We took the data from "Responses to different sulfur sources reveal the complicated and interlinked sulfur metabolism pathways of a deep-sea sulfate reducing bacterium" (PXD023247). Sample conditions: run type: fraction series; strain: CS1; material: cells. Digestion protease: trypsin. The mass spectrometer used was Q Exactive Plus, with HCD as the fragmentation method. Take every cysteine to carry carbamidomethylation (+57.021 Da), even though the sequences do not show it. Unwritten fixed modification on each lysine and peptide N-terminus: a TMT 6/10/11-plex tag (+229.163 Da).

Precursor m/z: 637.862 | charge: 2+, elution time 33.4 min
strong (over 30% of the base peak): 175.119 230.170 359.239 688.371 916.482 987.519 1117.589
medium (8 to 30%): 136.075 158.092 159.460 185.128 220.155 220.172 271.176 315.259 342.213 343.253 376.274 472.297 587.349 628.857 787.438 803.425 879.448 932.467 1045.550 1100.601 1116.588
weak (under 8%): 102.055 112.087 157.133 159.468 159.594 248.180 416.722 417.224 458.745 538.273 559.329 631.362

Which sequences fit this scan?
LESEVEALR (confidence 99%)

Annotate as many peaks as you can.
175.119 y1
359.239 y3
587.349 y5
803.425 y7
932.467 y8
343.253 b1
472.297 b2
559.329 b3
688.371 b4
787.438 b5
916.482 b6
987.519 b7
1100.601 b8
158.092 y1-17
271.176 y2-17
342.213 y3-17
315.259 a1
628.857 p-18^2
157.133 internal AL-28
185.128 internal AL
102.055 imm(E)
112.087 imm(R-17)
230.170 tag ion

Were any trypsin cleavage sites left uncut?
No, none.